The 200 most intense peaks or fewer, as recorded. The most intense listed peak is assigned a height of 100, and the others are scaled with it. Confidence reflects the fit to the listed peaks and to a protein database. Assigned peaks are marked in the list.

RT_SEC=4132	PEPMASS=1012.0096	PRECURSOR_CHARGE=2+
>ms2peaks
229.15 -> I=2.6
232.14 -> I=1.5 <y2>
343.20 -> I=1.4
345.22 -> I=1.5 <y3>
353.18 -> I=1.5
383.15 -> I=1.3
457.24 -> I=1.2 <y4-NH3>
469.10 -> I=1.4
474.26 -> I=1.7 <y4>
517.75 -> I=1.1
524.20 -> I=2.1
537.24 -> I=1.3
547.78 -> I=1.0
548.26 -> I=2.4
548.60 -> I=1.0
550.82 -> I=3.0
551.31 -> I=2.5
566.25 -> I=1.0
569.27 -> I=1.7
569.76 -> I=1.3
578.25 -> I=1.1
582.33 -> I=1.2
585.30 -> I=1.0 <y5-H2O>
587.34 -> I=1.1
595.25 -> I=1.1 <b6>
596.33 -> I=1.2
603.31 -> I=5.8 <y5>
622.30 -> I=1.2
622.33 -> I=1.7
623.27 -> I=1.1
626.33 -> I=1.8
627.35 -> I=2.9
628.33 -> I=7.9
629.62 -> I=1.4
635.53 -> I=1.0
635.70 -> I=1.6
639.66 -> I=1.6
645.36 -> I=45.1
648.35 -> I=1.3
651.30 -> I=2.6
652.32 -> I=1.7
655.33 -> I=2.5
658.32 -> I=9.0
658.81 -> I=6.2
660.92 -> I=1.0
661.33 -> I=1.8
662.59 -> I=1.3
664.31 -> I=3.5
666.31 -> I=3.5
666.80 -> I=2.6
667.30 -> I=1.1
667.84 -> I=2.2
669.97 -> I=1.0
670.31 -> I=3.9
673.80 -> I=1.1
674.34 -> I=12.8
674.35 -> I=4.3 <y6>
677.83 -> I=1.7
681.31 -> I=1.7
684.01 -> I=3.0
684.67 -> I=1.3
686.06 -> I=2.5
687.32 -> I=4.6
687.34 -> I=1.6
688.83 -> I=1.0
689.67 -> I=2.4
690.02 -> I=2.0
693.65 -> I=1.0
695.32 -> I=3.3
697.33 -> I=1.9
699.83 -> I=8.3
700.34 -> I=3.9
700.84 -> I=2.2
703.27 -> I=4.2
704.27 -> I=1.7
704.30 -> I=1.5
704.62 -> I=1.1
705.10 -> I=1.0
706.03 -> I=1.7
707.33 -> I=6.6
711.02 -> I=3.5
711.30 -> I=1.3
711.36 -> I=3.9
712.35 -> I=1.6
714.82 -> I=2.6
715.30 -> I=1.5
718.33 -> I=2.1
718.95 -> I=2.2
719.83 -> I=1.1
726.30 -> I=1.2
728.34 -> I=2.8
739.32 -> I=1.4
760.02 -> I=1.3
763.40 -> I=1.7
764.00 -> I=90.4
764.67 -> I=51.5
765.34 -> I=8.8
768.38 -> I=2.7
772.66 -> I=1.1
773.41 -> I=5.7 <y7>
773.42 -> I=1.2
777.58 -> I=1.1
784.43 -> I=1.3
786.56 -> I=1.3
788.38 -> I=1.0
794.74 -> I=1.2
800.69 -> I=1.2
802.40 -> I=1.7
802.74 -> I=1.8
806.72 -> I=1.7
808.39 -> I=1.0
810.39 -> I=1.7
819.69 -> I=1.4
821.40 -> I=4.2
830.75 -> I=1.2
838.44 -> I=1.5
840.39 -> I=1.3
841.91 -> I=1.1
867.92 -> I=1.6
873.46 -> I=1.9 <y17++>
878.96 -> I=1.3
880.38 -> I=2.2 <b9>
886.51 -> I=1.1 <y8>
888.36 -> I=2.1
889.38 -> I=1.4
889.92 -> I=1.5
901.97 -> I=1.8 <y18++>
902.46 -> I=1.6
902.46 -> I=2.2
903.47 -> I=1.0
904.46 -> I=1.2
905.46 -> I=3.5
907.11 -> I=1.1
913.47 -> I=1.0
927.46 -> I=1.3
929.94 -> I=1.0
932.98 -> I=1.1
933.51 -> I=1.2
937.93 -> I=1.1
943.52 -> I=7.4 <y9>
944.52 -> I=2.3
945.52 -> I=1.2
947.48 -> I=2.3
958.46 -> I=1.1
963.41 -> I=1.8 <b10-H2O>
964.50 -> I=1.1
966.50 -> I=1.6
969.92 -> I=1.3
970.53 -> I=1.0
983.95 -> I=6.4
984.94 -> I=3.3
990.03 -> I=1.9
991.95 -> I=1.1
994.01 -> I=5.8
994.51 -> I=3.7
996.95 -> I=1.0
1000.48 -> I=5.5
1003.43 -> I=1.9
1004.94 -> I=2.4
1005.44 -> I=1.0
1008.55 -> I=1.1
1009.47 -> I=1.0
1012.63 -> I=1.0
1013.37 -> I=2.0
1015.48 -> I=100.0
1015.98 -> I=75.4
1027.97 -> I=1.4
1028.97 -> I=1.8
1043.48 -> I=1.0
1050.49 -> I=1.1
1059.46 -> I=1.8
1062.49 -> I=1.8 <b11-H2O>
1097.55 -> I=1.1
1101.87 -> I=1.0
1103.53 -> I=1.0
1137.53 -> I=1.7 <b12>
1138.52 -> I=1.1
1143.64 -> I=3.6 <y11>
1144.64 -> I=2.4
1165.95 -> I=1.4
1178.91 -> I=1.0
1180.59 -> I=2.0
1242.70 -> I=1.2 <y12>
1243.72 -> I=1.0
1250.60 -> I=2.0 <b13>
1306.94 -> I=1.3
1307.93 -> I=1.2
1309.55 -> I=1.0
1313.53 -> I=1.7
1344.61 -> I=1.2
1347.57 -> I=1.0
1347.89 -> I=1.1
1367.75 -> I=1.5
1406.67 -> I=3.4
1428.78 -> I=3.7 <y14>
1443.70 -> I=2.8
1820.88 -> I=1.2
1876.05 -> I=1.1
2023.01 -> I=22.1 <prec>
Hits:
- YGGPGYDAVTVGIVAEEIGR - fairly high
Monoisotopic mass: 2022.0058 Da
Intensity explained: 10%
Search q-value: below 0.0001
Measured neutral mass: 2022.005 Da
Order not fixed by the main ion series: Y1-G2, P4-Y6, D7-A8, T10-V11, G19-R20

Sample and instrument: The sample analysed here came from Cuniculiplasma divulgatum. Sample conditions: strain: S5 (JCM 30642T); material: cells; medium: modified DSMZ medium 88. Protein cleavage by trypsin.